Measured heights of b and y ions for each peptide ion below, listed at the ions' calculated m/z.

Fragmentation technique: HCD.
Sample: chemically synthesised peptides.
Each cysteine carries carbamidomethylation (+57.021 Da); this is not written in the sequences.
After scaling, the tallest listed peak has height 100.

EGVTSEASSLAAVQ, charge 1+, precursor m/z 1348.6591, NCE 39
1. '147.076' '95.0' [y1]
2. '187.071' '100.0' [b2]
3. '286.140' '85.4' [b3]
4. '387.187' '54.1' [b4]
5. '474.219' '26.0' [b5]
6. '603.262' '32.2' [b6]
7. '674.299' '45.0' [b7]

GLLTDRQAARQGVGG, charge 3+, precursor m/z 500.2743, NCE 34
1. '133.061' '10.6' [y2]
2. '171.113' '11.1' [b2]
3. '232.129' '0.8' [y3]
4. '284.197' '1.5' [b3]
5. '289.151' '0.2' [y4]
6. '417.209' '0.6' [y5]
7. '500.271' '18.6' [b5]
8. '500.276' '18.6' [y10 2+]
9. '541.807' '1.2' [b10 2+]
10. '557.789' '8.6' [y11 2+]
11. '573.310' '1.8' [y6]
12. '605.836' '0.8' [b11 2+]
13. '608.313' '60.5' [y12 2+]
14. '634.347' '7.1' [b12 2+]
15. '644.347' '3.8' [y7]
16. '664.855' '100.0' [y13 2+]
17. '683.881' '3.4' [b13 2+]
18. '712.392' '1.1' [b14 2+]
19. '715.385' '3.4' [y8]
20. '721.397' '0.3' [y14 2+]
21. '843.443' '2.9' [y9]

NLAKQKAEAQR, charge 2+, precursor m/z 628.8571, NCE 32
1. '175.119' '62.6' [y1]
2. '228.134' '82.6' [b2]
3. '299.171' '42.3' [b3]
4. '303.178' '7.9' [y2]
5. '374.215' '25.2' [y3]
6. '415.728' '7.8' [y7 2+]
7. '427.266' '6.8' [b4]
8. '479.775' '47.8' [y8 2+]
9. '503.257' '19.1' [y4]
10. '515.294' '77.6' [y9 2+]
11. '555.325' '19.1' [b5]
12. '571.836' '26.1' [y10 2+]
13. '574.294' '44.8' [y5]
14. '702.389' '77.0' [y6]
15. '830.448' '100.0' [y7]
16. '883.500' '6.7' [b8]
17. '958.543' '63.1' [y8]
18. '1029.580' '53.3' [y9]

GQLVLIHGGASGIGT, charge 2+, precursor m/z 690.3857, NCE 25
1. '120.066' '13.9' [y1]
2. '177.087' '56.1' [y2]
3. '186.087' '83.3' [b2]
4. '290.171' '9.6' [y3]
5. '299.171' '78.9' [b3]
6. '347.193' '7.1' [y4]
7. '398.240' '32.2' [b4]
8. '434.225' '12.5' [y5]
9. '435.227' '0.9' [y10 2+]
10. '473.777' '2.0' [b10 2+]
11. '505.262' '3.3' [y6]
12. '511.324' '21.6' [b5]
13. '517.293' '4.2' [b11 2+]
14. '545.804' '50.7' [b12 2+]
15. '562.283' '2.2' [y7]
16. '597.846' '5.2' [y13 2+]
17. '602.346' '35.7' [b13 2+]
18. '619.305' '5.5' [y8]
19. '624.408' '11.7' [b6]
20. '630.857' '19.6' [b14 2+]
21. '756.363' '24.2' [y9]
22. '761.467' '16.6' [b7]
23. '818.488' '4.3' [b8]
24. '869.448' '24.7' [y10]
25. '875.510' '6.5' [b9]
26. '946.547' '29.4' [b10]
27. '982.532' '48.5' [y11]
28. '1033.579' '20.6' [b11]
29. '1081.600' '38.0' [y12]
30. '1090.600' '100.0' [b12]
31. '1194.684' '21.4' [y13]
32. '1203.684' '73.8' [b13]
33. '1260.706' '7.3' [b14]

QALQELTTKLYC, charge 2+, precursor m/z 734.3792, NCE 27
1. '179.048' '100.0' [y1]
2. '200.103' '46.2' [b2]
3. '313.187' '63.8' [b3]
4. '342.112' '79.2' [y2]
5. '441.246' '14.0' [b4]
6. '455.196' '8.2' [y3]
7. '507.285' '7.2' [b9 2+]
8. '563.827' '14.0' [b10 2+]
9. '570.288' '14.7' [b5]
10. '578.289' '7.2' [y9 2+]
11. '583.291' '26.7' [y4]
12. '634.831' '8.7' [y10 2+]
13. '645.359' '6.1' [b11 2+]
14. '670.350' '2.3' [y11 2+]
15. '683.372' '13.1' [b6]
16. '684.339' '41.2' [y5]
17. '784.420' '3.0' [b7]
18. '785.386' '70.0' [y6]
19. '885.468' '3.3' [b8]
20. '898.470' '53.3' [y7]
21. '1013.563' '9.7' [b9]
22. '1027.513' '52.6' [y8]
23. '1126.647' '29.9' [b10]
24. '1155.571' '29.4' [y9]
25. '1268.656' '24.7' [y10]
26. '1289.710' '20.7' [b11]
27. '1339.693' '6.3' [y11]

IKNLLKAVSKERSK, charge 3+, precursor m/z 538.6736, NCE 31
1. '147.113' '4.2' [y1]
2. '234.145' '0.7' [y2]
3. '242.186' '11.5' [b2]
4. '324.195' '1.3' [y5 2+]
5. '356.229' '2.9' [b3]
6. '367.711' '3.6' [y6 2+]
7. '390.246' '1.6' [y3]
8. '391.268' '0.9' [b7 2+]
9. '417.246' '3.4' [y7 2+]
10. '440.803' '2.3' [b8 2+]
11. '452.764' '4.2' [y8 2+]
12. '469.313' '2.0' [b4]
13. '516.812' '6.2' [y9 2+]
14. '519.289' '5.0' [y4]
15. '548.366' '1.0' [b10 2+]
16. '573.354' '10.8' [y10 2+]
17. '582.397' '1.2' [b5]
18. '629.896' '10.6' [y11 2+]
19. '647.383' '2.8' [y5]
20. '686.917' '100.0' [y12 2+]
21. '710.492' '0.8' [b6]
22. '734.416' '11.7' [y6]
23. '750.965' '21.3' [y13 2+]
24. '781.529' '1.1' [b7]
25. '833.484' '4.3' [y7]
26. '880.598' '0.7' [b8]
27. '904.521' '5.7' [y8]
28. '1032.616' '2.9' [y9]
29. '1145.700' '0.6' [y10]

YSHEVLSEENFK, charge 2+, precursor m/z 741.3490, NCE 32
1. '147.113' '22.1' [y1]
2. '251.103' '3.0' [b2]
3. '294.181' '27.1' [y2]
4. '388.162' '43.4' [b3]
5. '408.224' '24.9' [y3]
6. '473.219' '0.9' [b8 2+]
7. '517.204' '52.5' [b4]
8. '537.267' '17.8' [y4]
9. '537.741' '1.4' [b9 2+]
10. '594.762' '1.1' [b10 2+]
11. '616.301' '100.0' [y10 2+]
12. '659.817' '19.6' [y11 2+]
13. '666.309' '12.0' [y5]
14. '668.296' '0.9' [b11 2+]
15. '729.357' '17.4' [b6]
16. '753.341' '46.0' [y6]
17. '816.389' '5.2' [b7]
18. '866.425' '59.6' [y7]
19. '945.431' '4.8' [b8]
20. '965.494' '58.9' [y8]
21. '1074.474' '8.5' [b9]
22. '1094.536' '52.1' [y9]
23. '1188.517' '7.3' [b10]
24. '1231.595' '7.0' [y10]
25. '1318.627' '2.0' [y11]
26. '1335.585' '2.5' [b11]

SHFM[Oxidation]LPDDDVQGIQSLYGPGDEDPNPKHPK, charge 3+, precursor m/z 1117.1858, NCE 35
1. '147.113' '6.3' [y1]
2. '225.098' '71.1' [b2]
3. '244.166' '43.7' [y2]
4. '372.167' '44.8' [b3]
5. '381.224' '25.0' [y3]
6. '519.202' '33.9' [b4]
7. '537.714' '5.5' [b9 2+]
8. '587.248' '5.5' [b10 2+]
9. '606.372' '37.7' [y5]
10. '632.286' '55.4' [b5]
11. '665.823' '15.1' [y12 2+]
12. '679.788' '24.2' [b12 2+]
13. '694.334' '13.2' [y13 2+]
14. '775.865' '6.7' [y14 2+]
15. '800.359' '6.6' [b14 2+]
16. '817.468' '100.0' [y7]
17. '843.875' '5.4' [b15 2+]
18. '844.366' '7.1' [b7]
19. '932.495' '11.0' [y8]
20. '959.393' '6.8' [b8]
21. '1061.537' '12.4' [y9]
22. '1074.420' '30.8' [b9]
23. '1173.488' '18.7' [b10]
24. '1301.547' '14.4' [b11]
25. '1330.639' '23.8' [y12]
26. '1358.568' '23.0' [b12]
27. '1387.660' '35.8' [y13]
28. '1471.652' '13.6' [b13]
29. '1550.723' '23.0' [y14]
30. '1750.839' '6.3' [y16]

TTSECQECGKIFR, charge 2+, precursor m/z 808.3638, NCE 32
1. '175.119' '27.5' [y1]
2. '203.103' '36.5' [b2]
3. '290.135' '4.9' [b3]
4. '322.187' '59.1' [y2]
5. '419.177' '10.6' [b4]
6. '435.271' '55.0' [y3]
7. '455.234' '1.9' [y7 2+]
8. '519.263' '3.4' [y8 2+]
9. '563.366' '13.1' [y4]
10. '579.208' '3.8' [b5]
11. '599.279' '58.3' [y9 2+]
12. '620.388' '47.7' [y5]
13. '663.800' '28.6' [y10 2+]
14. '707.316' '100.0' [y11 2+]
15. '757.840' '39.6' [y12 2+]
16. '780.419' '85.8' [y6]
17. '836.309' '4.4' [b7]
18. '909.461' '90.2' [y7]
19. '996.340' '1.5' [b8]
20. '1037.520' '71.5' [y8]
21. '1197.550' '84.1' [y9]
22. '1294.540' '7.6' [b11]
23. '1326.593' '29.4' [y10]
24. '1413.625' '61.6' [y11]
25. '1441.609' '3.8' [b12]

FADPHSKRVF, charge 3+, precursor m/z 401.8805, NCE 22
1. '166.086' '1.0' [y1]
2. '219.113' '9.4' [b2]
3. '284.629' '1.0' [b5 2+]
4. '318.695' '1.0' [y5 2+]
5. '334.140' '19.4' [b3]
6. '387.224' '10.3' [y6 2+]
7. '421.256' '0.5' [y3]
8. '435.751' '100.0' [y7 2+]
9. '493.264' '29.5' [y8 2+]
10. '519.778' '2.3' [b9 2+]
11. '528.783' '66.2' [y9 2+]
12. '549.351' '1.3' [y4]
13. '568.251' '0.3' [b5]
14. '636.383' '7.3' [y5]
15. '773.442' '1.2' [y6]
16. '870.494' '0.3' [y7]

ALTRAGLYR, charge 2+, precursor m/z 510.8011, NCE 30
1. '175.119' '100.0' [y1]
2. '185.128' '41.5' [b2]
3. '286.176' '8.5' [b3]
4. '338.182' '9.4' [y2]
5. '368.217' '3.1' [y6 2+]
6. '418.741' '14.9' [y7 2+]
7. '442.277' '19.0' [b4]
8. '451.266' '3.4' [y3]
9. '475.283' '8.3' [y8 2+]
10. '508.288' '33.5' [y4]
11. '570.336' '9.2' [b6]
12. '579.325' '60.1' [y5]
13. '683.420' '66.4' [b7]
14. '846.483' '66.2' [b8]

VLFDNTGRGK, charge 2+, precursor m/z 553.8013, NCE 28
1. '147.113' '6.5' [y1]
2. '204.134' '2.0' [y2]
3. '213.160' '35.9' [b2]
4. '316.677' '3.6' [y6 2+]
5. '360.228' '2.9' [b3]
6. '360.235' '2.9' [y3]
7. '374.191' '2.7' [y7 2+]
8. '417.257' '7.0' [y4]
9. '447.725' '60.0' [y8 2+]
10. '475.255' '4.2' [b4]
11. '504.267' '38.1' [y9 2+]
12. '518.305' '7.2' [y5]
13. '632.347' '23.7' [y6]
14. '747.367' '38.0' [b7]
15. '747.374' '38.0' [y7]
16. '894.443' '100.0' [y8]
17. '903.468' '2.0' [b8]
18. '960.490' '1.5' [b9]
19. '1007.527' '8.9' [y9]